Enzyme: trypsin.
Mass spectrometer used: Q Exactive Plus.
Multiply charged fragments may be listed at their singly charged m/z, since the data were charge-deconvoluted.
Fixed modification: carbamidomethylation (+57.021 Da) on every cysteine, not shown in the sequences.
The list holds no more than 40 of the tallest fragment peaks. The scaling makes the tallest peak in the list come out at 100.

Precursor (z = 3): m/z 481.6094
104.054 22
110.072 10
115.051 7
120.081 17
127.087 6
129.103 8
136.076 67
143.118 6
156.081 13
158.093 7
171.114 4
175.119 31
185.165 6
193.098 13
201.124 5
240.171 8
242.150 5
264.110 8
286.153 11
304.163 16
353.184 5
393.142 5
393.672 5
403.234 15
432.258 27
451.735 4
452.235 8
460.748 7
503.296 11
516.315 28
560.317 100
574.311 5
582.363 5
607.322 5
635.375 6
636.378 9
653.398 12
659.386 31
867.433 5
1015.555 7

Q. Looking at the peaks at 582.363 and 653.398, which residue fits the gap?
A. Delta = 71.035; match: alanine (A) (residue mass 71.037).

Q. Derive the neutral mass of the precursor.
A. 1441.806 Da [(m/z − 1.00728) × 3].

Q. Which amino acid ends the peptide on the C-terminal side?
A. Arginine, R.

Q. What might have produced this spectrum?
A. QGLALVAMVGAGVTR (99%)

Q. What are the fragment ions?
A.
175.119 y1+
432.258 y4+
503.296 y5+
560.317 y6+
659.386 y7+
582.363 b6+
653.398 b7+
353.184 b4-NH3+
636.378 b7-NH3+
158.093 a2+
143.118 int(GL-CO)
171.114 int(GL)
201.124 int(VT)
242.150 int(GLA)
104.054 immonium M

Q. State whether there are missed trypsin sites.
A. No.

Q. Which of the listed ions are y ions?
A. y1, y4, y5, y6 and y7.